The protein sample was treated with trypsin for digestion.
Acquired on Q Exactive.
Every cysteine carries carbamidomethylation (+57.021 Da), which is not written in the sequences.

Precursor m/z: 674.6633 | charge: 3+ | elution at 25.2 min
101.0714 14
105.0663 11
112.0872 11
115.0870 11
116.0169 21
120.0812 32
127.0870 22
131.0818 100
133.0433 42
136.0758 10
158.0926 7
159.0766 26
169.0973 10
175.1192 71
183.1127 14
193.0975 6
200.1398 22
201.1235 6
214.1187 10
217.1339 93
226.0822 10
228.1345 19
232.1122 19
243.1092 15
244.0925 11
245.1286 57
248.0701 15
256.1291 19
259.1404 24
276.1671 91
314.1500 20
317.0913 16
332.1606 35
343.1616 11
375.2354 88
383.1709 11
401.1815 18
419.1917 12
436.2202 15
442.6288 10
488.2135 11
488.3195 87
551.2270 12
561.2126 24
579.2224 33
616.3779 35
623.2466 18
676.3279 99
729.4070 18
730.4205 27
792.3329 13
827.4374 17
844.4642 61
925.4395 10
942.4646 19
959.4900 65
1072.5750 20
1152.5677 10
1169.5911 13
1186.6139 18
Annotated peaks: 175.1192 y1 +R; 276.1671 y2 +T; 375.2354 y3 +V; 488.3195 y4 +L; 616.3779 y5 +Q; 730.4205 y6 +N; 844.4642 y7 +N; 959.4900 y8 +D; 1072.5750 y9 +L; 1186.6139 y10 +N; 159.0766 b2 +SA; 256.1291 b3 +P; 158.0926 y1-17; 259.1404 y2-17; 827.4374 y7-17; 942.4646 y8-17; 1169.5911 y10-17; 131.0818 a2; 228.1345 a3; 169.0973 internal AP; 183.1127 internal VT-18; 201.1235 internal VT; 214.1187 internal VN; 217.1339 internal PF-28; 243.1092 internal NQ; 245.1286 internal PF; 248.0701 internal SC; 314.1500 internal PFS-18; 332.1606 internal PFS; 343.1616 internal NLD; 419.1917 internal PFSS; 579.2224 internal PFSSC; 101.0714 imm. Q; 112.0872 imm. R-17; 120.0812 imm. F; 133.0433 imm. C(cam)
Candidate: SAPFSSCVNLDNNQLVTR (99%)
PTMs: only the fixed ones
Elemental formula: C84H136N26O30S
Precursor mass error: +2.2 ppm
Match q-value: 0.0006
Observed mass: 2020.968 Da
Stretches of unproven order: S1-A2, F4-V8